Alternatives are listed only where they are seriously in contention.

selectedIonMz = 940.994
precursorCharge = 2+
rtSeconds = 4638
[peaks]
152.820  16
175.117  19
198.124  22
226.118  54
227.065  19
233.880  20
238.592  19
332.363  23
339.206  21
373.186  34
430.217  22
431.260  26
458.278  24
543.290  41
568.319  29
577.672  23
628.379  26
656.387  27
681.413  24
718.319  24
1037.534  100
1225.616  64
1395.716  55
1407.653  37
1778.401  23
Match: LPQFGISTPGSDLHVNAK - 90%
PTMs: none
Formula: C84H133N23O26
Calculated mass: 1879.9792 Da
Share of listed intensity explained: 59%
Bonds covered: 8 of 17
Protein match: Neuroblast differentiation-associated protein AHNAK (AHNAK, Q09666)
Protein positions: 5408-5425
Protein's organism: Homo sapiens
Neutral mass: 1879.973 Da
Stretches of unproven order: L1-Q3, S7-T8, P9-D12, V15-K18
Annotated peaks: 198.124 [int PQ-CO] | 226.118 [int PQ] | 339.206 [b3] | 373.186 [int PQF] | 431.260 [y4] | 543.290 [b5] | 568.319 [y5] | 681.413 [y6] | 1037.534 [y10] | 1225.616 [y12] | 1395.716 [y14]

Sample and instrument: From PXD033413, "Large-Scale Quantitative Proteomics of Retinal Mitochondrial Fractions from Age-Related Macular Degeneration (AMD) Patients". The sample was sourced from Homo sapiens. Protease used: trypsin. Tandem mass spectra were obtained on Orbitrap Fusion Lumos.